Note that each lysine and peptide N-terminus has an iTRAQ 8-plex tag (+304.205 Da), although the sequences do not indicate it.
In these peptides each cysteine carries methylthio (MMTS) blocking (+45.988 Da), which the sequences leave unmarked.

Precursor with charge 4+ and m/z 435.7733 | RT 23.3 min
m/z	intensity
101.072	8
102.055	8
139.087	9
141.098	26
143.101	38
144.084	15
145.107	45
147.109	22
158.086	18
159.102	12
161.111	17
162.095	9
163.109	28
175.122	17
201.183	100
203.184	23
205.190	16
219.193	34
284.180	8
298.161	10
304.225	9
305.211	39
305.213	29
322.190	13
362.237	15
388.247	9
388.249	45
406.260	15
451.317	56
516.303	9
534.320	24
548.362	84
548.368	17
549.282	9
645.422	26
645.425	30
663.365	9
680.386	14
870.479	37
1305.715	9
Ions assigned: y1 at 451.317; y2 at 548.368; y3 at 645.425; b1 at 406.260; b2 at 534.320; b3 at 663.365; b2-H2O at 516.303; imm Q at 101.072; imm E at 102.055; whole tag at 305.213
Proposed sequence: TQEKPPK
Match confidence: 0.99
Mods: only the fixed ones
Formula: C57[13C]21H134N19[15N]3O21
Calculated monoisotopic mass: 1739.0709 Da
Error: -3.9 ppm
From protein: Charged multivesicular body protein 3 (CHMP3, Q9Y3E7)
Position in protein: 7-13
Species: Homo sapiens
Precursor neutral mass: 1739.064 Da
Residues the ladder does not order: none

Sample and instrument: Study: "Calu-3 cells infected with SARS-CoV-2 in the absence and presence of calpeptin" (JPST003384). Sampled organism(s): Homo sapiens. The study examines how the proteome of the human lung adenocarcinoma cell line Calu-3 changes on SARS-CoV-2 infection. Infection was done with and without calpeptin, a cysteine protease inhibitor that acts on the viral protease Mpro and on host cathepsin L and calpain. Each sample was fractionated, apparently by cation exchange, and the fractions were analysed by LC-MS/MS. Sample details: strain: Calu-3; material: cells. The protein sample was treated with trypsin for digestion. Measurements were performed with TripleTOF 5600 as the instrument.